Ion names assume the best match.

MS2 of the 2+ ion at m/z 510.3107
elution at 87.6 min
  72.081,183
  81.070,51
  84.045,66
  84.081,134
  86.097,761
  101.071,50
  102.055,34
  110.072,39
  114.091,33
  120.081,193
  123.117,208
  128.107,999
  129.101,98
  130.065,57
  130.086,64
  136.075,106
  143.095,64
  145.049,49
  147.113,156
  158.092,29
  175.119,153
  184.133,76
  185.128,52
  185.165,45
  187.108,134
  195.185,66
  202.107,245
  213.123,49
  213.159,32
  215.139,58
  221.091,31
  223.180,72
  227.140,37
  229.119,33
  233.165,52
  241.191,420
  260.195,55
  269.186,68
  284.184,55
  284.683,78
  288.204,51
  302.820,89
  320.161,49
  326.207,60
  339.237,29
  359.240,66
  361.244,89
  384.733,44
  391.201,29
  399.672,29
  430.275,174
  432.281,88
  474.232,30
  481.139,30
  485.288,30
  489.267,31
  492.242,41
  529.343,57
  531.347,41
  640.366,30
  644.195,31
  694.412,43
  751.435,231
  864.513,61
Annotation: [(147.11, "y1 +K"), (260.20, "y2 +L"), (361.24, "y3 +T"), (432.28, "y4 +A"), (531.35, "y5 +V"), (694.41, "y6 +Y"), (751.44, "y7 +G"), (864.51, "y8 +L"), (269.19, "b2 +(+42.01)-LL"), (326.21, "b3 +G"), (489.27, "b4 +Y"), (129.10, "y1-H2O"), (130.09, "y1-NH3"), (128.11, "a1"), (241.19, "a2"), (215.14, "internal-TL"), (221.09, "internal-GY"), (320.16, "internal-GYV"), (72.08, "V immonium"), (84.08, "K-NH3 immonium"), (86.10, "L/I immonium"), (136.08, "Y immonium")]
Sequence: (+42.01)-LLGYVATLK
Estimated confidence: high
Next best: n/a
Calculated monoisotopic mass: 1018.6063 Da | Matched intensity: 58% | Source protein: Cold shock domain-containing protein E1 (Csde1, Q91W50) | Protein positions: 519-527 | Observed mass: 1018.607 Da

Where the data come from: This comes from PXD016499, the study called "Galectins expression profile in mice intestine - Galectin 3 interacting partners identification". The analysed material came from Mus musculus. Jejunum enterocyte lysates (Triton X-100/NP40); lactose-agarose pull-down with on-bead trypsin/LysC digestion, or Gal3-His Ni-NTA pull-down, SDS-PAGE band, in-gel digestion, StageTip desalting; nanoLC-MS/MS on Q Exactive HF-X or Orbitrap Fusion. Digestion of the proteins employed trypsin. Fragmentation method: HCD.